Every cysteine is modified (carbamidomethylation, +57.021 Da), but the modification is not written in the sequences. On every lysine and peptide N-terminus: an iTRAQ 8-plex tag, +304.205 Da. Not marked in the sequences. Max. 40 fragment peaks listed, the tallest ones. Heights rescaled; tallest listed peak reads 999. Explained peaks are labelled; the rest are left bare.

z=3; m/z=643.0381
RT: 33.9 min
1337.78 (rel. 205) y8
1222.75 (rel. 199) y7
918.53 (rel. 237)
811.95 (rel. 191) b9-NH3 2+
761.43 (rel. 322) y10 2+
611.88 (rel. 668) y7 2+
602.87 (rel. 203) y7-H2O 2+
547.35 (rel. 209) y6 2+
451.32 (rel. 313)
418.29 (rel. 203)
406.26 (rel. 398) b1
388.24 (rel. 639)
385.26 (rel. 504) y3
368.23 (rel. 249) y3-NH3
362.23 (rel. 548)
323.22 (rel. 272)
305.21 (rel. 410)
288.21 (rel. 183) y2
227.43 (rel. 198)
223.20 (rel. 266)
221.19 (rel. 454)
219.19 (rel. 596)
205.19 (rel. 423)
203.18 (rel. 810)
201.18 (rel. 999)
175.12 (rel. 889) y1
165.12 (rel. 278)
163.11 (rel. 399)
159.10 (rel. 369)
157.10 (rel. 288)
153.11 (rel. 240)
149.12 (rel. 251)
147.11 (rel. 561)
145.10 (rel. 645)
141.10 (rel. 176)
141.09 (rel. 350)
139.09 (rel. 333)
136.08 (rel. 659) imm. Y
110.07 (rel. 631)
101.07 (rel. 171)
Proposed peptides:
1. TPSN[Deamidated]ELYKPLR (prob. 98%)
PTMs: deamidation on N4; Chemical formula: C73[13C]14H143N21[15N]2O25; Mass error: -5.8 ppm; Matched intensity: 31%; Cleavages seen: 7 of 10; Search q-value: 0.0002; Observed mass: 1926.092 Da; Residues the ladder does not order: P2-S3, L6-K8

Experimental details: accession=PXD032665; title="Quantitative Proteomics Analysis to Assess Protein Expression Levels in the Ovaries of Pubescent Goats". Species of origin: Capra hircus. Enzymatic digestion was performed using trypsin. Source instrument: Q Exactive HF.